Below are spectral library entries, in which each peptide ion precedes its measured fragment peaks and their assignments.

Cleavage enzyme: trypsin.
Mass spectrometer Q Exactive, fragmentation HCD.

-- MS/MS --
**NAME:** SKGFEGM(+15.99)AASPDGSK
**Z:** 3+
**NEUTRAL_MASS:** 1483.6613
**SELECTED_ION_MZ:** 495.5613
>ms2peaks
* 110.071	270
* 112.087	100
* 120.081	128 immonium F
* 129.102	542 y(1)-H2O
* 130.086	168 y(1)-NH3
* 136.076	251
* 138.055	157
* 147.113	292 y(1)
* 157.133	331
* 175.072	93
* 175.119	319
* 177.101	81
* 185.128	122
* 191.117	78
* 205.098	89
* 216.135	73 b(2)
* 219.113	77
* 235.145	116
* 244.140	93
* 251.149	128
* 252.127	76 y(5)++
* 258.145	86
* 262.151	230
* 276.155	80
* 277.157	81
* 291.166	233 y(3)
* 359.167	318
* 370.653	345
* 371.650	172
* 376.194	104
* 376.652	142
* 377.150	152
* 382.134	136
* 385.657	999
* 386.656	615
* 405.671	74
* 412.151	123
* 420.168	103
* 427.673	108
* 433.675	112
* 434.170	114
* 442.679	429
* 444.173	75
* 448.680	262
* 449.175	173
* 449.675	182
* 452.255	182
* 457.684	616
* 458.681	495
* 472.687	98
* 473.196	72
* 489.277	127
* 503.245	341 y(5)
* 546.296	124
* 563.274	76
* 590.276	318 y(6)
* 606.287	151 b(6)
* 661.315	145 y(7)
* 675.352	98
* 677.311	189
* 732.349	158 y(8)
* 773.385	74
* 804.391	127
* 824.362	79 b(8)
Match confidence: 0.99

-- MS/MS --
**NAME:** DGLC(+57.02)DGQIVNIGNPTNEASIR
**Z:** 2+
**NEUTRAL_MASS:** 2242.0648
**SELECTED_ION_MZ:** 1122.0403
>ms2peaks
* 133.043	107 immonium C(cam)
* 175.119	208 y(1)
* 186.087	32 internal-GQ
* 258.144	40 a(3)
* 276.064	128 internal-C(+57.02)D
* 286.139	126 b(3)
* 288.202	53 y(2)
* 299.171	33 internal-GQI
* 301.114	64 internal-DGQ
* 303.165	31
* 333.085	59 internal-C(+57.02)DG
* 350.113	75
* 355.161	32
* 375.233	133 y(3)
* 414.198	47 internal-DGQI
* 418.174	29 a(4)
* 443.135	47
* 446.170	105 b(4)
* 446.271	163 y(4)
* 461.145	170 internal-C(+57.02)DGQ
* 529.209	33
* 543.185	38 b(5)-H2O
* 557.201	35
* 561.196	105 b(5)
* 572.216	29
* 574.228	67
* 575.315	72 y(5)
* 600.205	95 b(6)-H2O
* 618.214	40 b(6)
* 635.243	109
* 664.344	52
* 689.362	82 y(6)
* 711.238	31
* 718.278	33 a(7)
* 728.262	104 b(7)-H2O
* 729.255	94 b(7)-NH3
* 746.276	236 b(7)
* 790.398	28 y(7)
* 814.333	46
* 824.318	28
* 831.358	30
* 841.347	86 b(8)-H2O
* 842.339	59 b(8)-NH3
* 859.363	179 b(8)
* 870.432	41 y(8)-NH3
* 887.456	752 y(8)
* 940.406	39
* 958.430	69 b(9)
* 1001.498	157 y(9)
* 1041.496	49 y(10)-NH3
* 1058.520	999 y(10)
* 1072.465	43 b(10)
* 1171.602	244 y(11)
* 1185.555	63 b(11)
* 1186.544	33
* 1268.624	73 y(12)-NH3
* 1285.647	608 y(12)
* 1367.699	47 y(13)-NH3
* 1384.715	511 y(13)
* 1395.684	60
* 1497.799	189 y(14)
* 1499.773	37
* 1682.895	45
* 1797.882	30
Match confidence: 0.99

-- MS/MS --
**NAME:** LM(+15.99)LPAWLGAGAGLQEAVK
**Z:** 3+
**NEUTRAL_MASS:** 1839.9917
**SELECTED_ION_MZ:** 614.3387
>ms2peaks
* 120.081	160
* 129.066	342 internal-GA
* 130.065	483
* 130.085	140 y(1)-NH3
* 147.112	159 y(1)
* 159.091	528 immonium W
* 169.131	109
* 171.112	169 internal-LG
* 171.776	117
* 180.102	289
* 186.087	195 internal-GAG
* 187.086	189
* 197.129	131 b(2)-CH4SO
* 229.129	149
* 236.344	129
* 239.955	127
* 244.098	139
* 246.178	140 y(2)
* 258.106	165 internal-QE
* 261.125	282 b(2)
* 291.100	126
* 317.214	138 y(3)
* 329.144	174 internal-QEA
* 355.175	308 internal-PAW
* 359.068	139
* 374.208	255 b(3)
* 446.259	320 y(4)
* 449.744	268
* 468.257	154 internal-LPAW
* 542.296	387 b(5)
* 574.317	268 y(5)
* 628.005	111
* 664.382	139 b(6)-CH4SO
* 687.391	149 y(6)
* 728.382	999 b(6)
* 729.373	295
* 744.420	835 y(7)
* 815.456	244 y(8)
* 872.479	507 y(9)
* 1000.530	468 y(11)
Match confidence: 0.99